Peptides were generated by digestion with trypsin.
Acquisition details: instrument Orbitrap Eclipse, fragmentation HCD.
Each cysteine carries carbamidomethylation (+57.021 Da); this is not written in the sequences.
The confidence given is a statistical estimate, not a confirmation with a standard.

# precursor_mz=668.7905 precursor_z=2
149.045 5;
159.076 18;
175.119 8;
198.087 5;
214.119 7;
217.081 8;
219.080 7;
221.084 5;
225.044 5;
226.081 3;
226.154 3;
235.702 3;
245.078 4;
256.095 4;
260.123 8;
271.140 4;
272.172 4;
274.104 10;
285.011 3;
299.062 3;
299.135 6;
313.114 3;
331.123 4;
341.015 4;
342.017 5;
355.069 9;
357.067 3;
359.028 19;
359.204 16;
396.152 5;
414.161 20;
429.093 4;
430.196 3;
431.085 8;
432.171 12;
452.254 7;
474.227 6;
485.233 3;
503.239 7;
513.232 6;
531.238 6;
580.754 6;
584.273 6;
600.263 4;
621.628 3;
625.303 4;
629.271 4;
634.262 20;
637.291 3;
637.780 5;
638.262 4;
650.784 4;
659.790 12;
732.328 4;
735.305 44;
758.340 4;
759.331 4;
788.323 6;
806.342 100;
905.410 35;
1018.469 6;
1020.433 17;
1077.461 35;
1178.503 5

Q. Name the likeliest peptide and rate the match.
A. TGTGDVATCDSPR - very strong

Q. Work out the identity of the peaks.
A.
175.119 y1
272.172 y2
359.204 y3
474.227 y4
634.262 y5
735.305 y6
806.342 y7
905.410 y8
1020.433 y9
1077.461 y10
1178.503 y11
159.076 b2
260.123 b3
432.171 b5
531.238 b6
788.323 y7-18
580.754 y11-18^2
299.135 b4-18
414.161 b5-18
513.232 b6-18
584.273 b7-18
659.790 prec-18^2
274.104 int TGD
331.123 int GTGD

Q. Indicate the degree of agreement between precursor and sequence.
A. The deviation from the calculated m/z of 668.7935 is -4.5 ppm.

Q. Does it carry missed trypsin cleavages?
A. Zero.

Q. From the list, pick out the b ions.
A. b2, b3, b5 and b6.